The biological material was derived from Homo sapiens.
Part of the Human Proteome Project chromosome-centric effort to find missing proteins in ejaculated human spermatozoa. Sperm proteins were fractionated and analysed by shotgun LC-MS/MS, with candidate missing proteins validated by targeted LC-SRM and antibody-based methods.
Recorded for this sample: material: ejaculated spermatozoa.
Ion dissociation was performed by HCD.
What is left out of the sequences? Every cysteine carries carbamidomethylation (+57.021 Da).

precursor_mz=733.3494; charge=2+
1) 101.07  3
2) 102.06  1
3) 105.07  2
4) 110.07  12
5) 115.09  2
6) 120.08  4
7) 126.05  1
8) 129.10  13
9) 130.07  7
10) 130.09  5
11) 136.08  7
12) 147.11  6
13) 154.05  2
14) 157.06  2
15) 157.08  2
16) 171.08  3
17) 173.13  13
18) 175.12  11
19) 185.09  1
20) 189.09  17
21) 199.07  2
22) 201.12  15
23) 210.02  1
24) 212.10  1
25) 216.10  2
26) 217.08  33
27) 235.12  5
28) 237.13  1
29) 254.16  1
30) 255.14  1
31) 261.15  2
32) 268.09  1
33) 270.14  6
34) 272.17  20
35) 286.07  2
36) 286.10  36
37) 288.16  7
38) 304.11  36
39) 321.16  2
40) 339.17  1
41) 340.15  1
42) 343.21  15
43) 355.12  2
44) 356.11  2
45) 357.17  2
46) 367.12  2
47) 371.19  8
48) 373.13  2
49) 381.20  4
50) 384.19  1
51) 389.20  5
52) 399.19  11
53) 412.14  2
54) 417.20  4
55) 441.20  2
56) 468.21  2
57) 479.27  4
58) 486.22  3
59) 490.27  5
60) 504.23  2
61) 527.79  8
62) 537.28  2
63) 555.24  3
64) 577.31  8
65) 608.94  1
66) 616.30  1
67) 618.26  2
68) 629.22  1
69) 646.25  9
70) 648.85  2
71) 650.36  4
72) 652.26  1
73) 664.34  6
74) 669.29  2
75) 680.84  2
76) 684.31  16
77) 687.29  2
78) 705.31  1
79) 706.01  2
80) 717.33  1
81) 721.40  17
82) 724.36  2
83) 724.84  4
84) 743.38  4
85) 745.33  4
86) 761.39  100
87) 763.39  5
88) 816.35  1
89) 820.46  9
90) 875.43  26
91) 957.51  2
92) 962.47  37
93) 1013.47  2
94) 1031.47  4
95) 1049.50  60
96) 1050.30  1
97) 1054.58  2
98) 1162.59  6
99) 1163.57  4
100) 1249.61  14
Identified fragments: 175.12: y1 +R; 272.17: y2 +P; 343.21: y3 +A; 490.27: y4 +F; 577.31: y5 +S; 664.34: y6 +S; 761.39: y7 +P; 381.20: y7 2+; 875.43: y8 +N; 962.47: y9 +S; 1049.50: y10 +S; 1162.59: y11 +L; 1249.61: y12 +S; 217.08: b2 +SE; 304.11: b3 +S; 417.20: b4 +L; 504.23: b5 +S; 705.31: b7 +SN; 254.16: y2-H2O; 255.14: y2-NH3; 743.38: y7-H2O; 616.30: y12-H2O 2+; 199.07: b2-H2O; 286.10: b3-H2O; 399.19: b4-H2O; 486.22: b5-H2O; 687.29: b7-H2O; 189.09: a2; 389.20: a4; 724.84: parent-NH3 2+; 173.13: internal-SL-CO; 185.09: internal-PS; 201.12: internal-SL; 212.10: internal-NP; 270.14: internal-SLS-H2O; 288.16: internal-SLS; 102.06: immonium E; 120.08: immonium F
Best match: SESLSSNPSSFAPR
Certainty: 99%
Mods: none
Formula: C61H96N18O24
Theoretical neutral mass: 1464.6845 Da
Matched intensity: 70%
Species: Homo sapiens
Observed mass: 1464.684 Da
Residues the ladder does not order: S1-E2